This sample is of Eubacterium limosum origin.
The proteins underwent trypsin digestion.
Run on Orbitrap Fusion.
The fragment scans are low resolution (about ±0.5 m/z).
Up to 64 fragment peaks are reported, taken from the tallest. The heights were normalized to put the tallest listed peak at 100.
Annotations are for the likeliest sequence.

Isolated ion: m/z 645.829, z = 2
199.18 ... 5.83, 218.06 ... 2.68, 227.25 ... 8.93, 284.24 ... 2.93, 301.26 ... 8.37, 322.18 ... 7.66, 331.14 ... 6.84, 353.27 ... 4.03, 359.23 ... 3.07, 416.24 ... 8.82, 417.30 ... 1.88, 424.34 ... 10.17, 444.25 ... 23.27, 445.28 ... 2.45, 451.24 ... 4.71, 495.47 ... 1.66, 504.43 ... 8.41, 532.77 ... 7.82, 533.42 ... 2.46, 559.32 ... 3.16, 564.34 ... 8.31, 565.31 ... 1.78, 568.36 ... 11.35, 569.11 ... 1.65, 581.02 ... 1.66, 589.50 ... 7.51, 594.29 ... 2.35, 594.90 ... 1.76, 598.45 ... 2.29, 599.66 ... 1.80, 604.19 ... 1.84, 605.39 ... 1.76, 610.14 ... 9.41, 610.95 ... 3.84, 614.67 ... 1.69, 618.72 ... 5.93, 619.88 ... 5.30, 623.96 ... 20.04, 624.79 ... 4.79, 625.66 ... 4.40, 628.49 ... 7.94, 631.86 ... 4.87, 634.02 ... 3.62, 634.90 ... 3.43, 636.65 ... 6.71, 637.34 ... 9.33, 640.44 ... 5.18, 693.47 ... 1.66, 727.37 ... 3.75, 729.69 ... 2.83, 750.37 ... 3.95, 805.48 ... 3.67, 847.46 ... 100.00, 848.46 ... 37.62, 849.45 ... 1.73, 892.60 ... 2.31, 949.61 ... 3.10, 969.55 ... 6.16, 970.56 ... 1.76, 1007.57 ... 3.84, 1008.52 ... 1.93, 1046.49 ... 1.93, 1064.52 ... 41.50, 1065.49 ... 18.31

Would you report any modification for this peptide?
Yes, as follows: carbamidomethylation on C4.

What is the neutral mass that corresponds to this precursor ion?
1289.643 Da; that is (m/z − 1.00728) times 2.

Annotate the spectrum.
199.18 (a2), 227.25 (b2), 284.24 (b3), 322.18 (y2), 416.24 (a4), 424.34 (y7(2+)), 444.25 (b4), 445.28 (b4+i), 451.24 (y3), 504.43 (y8(2+)), 532.77 (y9(2+)), 564.34 (y4), 565.31 (y4+i), 589.50 (y10(2+)), 598.45 (b6), 727.37 (b7), 750.37 (y6), 847.46 (y7), 848.46 (y7+i), 969.55 (b9), 970.56 (b9+i), 1007.57 (y8), 1008.52 (y8+i), 1046.49 (y9-H2O), 1064.52 (y9), 1065.49 (y9+i)

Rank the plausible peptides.
LLGC[Carbamidomethyl]PGELEFR
Confidence in the match: 99%

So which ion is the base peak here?
That peak, m/z 847.46, is y7: the last 7 residues (PGELEFR), charge 1+.

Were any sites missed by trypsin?
Missed cleavages: none.